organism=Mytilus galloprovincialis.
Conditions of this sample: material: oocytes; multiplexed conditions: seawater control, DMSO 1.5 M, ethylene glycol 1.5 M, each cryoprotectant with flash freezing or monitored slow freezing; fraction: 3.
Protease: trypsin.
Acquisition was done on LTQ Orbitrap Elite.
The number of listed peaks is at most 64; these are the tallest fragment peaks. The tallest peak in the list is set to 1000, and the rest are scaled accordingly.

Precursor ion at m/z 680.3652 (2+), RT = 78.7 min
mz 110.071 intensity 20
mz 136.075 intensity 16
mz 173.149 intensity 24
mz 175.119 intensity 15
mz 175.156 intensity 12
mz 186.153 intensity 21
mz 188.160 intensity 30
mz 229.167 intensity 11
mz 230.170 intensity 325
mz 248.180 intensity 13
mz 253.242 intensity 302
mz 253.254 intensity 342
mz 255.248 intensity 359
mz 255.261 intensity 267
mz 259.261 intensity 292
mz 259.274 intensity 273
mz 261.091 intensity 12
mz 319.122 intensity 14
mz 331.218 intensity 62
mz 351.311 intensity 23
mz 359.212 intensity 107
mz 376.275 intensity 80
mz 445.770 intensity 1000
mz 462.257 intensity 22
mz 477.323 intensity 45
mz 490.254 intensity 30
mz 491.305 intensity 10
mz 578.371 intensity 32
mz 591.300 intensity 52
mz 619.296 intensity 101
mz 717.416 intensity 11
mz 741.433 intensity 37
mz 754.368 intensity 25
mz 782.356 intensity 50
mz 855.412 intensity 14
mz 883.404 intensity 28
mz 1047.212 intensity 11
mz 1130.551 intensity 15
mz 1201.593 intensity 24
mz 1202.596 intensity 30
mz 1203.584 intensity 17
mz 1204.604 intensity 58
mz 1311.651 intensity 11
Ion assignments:
- imm(Y), 136.075
- intact tag, 230.170
- a1, 331.218
- b1, 359.212
- y1, 376.275
- a2, 462.257
- y2, 477.323
- b2, 490.254
- y3, 578.371
- a3, 591.300
- b3, 619.296
- y4, 741.433
- a4, 754.368
- b4, 782.356
- a5, 855.412
- b5, 883.404
Plausible peptides:
* (tmt)-EMEYTTK(tmt) (very strong)
Mods: a TMT 6/10/11-plex tag on the N-terminus and a TMT 6/10/11-plex tag on K7
Molecular formula: C54[13C]8H100N10[15N]2O19S
Calculated mass: 1358.7157 Da
Bonds covered: 6 of 6
Protein: Transmembrane protein 70, mitochondrial (MGAL_10B085391, A0A8B6FFS5)
Location: 160-166